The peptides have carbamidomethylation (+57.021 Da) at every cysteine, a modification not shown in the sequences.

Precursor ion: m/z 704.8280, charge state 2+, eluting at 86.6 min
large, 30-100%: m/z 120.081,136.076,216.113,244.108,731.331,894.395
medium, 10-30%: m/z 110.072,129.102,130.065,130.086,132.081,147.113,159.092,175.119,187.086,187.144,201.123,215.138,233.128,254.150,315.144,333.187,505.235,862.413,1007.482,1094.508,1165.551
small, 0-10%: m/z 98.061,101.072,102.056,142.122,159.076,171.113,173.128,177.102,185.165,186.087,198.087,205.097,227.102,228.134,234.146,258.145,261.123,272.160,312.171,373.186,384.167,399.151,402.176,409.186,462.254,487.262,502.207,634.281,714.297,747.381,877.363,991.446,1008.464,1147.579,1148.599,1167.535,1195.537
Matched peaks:
102.056 imm. E
136.076 imm. Y
159.076 internal AS
159.092 imm. W
173.128 internal SL-CO
175.119 y1+
201.123 internal SL
216.113 a2+
227.102 internal PE
233.128 internal YP-CO
244.108 b2+
254.150 internal ASL-H2O
261.123 internal YP
272.160 internal ASL
315.144 b3+
333.187 y3+
384.167 b4-H2O+
399.151 internal PEGD
402.176 b4+
505.235 y5+
634.281 y6+
714.297 y7-NH3+
731.331 y7+
877.363 y8-NH3+
894.395 y8+
1007.482 y9+
1094.508 y10+
1165.551 y11+
Ranked matches:
  GWASLYPEGDASR [0.99]
PTMs: none
Formula: C62H89N17O21
Monoisotopic mass: 1407.6419 Da
Error: -0.3 ppm
Bond coverage: 9 of 12
Protein: Methylenetetrahydrofolate reductase (LOC100797489, I1KG02)
Protein positions: 551-563
Species: Glycine max
Stretches of unproven order: G1-W2, G9-D10, A11-S12

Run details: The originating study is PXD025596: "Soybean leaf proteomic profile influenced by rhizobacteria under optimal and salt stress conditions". Origin (species): Glycine max. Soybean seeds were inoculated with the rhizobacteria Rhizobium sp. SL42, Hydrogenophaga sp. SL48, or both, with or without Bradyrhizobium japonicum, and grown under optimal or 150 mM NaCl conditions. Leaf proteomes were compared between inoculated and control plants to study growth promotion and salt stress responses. Conditions of this sample: material: leaf; setting: growth chamber, vermiculite; time: 28 days after planting. The protease here was trypsin. Which instrument? Q Exactive HF.